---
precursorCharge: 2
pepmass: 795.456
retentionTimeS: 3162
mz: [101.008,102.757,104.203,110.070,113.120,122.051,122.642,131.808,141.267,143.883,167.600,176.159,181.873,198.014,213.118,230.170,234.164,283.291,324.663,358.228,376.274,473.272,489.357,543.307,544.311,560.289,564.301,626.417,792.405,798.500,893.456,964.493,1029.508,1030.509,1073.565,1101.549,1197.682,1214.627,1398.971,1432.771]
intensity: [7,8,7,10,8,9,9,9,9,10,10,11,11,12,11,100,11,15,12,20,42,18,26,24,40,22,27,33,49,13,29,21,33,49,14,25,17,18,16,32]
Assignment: (+229.16)-YGNIDTAHLK(+229.16)
Assignment confidence: confident, 99%
Molecular formula: C66[13C]8H118N16[15N]2O20
Theoretical neutral mass: 1588.8979 Da
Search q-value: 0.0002
Source protein: Glycine cleavage system P protein (GLDC, A0ABI7X759)
Location: 672-681
Organism: Felis catus
Measured neutral mass: 1588.897 Da
Fragment matches:
mz,ion
110.070,Imm-H
230.170,intact tag
376.274,y1
489.357,y2
564.301,b3
626.417,y3
792.405,b5
798.500,y5
893.456,b6
964.493,b7
1101.549,b8
1197.682,y9
1214.627,b9

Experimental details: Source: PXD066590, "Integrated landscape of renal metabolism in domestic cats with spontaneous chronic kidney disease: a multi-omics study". Organism(s): Felis catus. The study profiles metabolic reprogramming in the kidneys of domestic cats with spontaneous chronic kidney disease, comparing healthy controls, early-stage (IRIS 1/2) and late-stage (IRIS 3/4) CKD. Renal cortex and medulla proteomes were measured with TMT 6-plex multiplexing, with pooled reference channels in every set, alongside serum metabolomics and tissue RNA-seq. Experimental condition: material: kidney cortex. The proteins underwent trypsin digestion. Instrument = Orbitrap Fusion Lumos.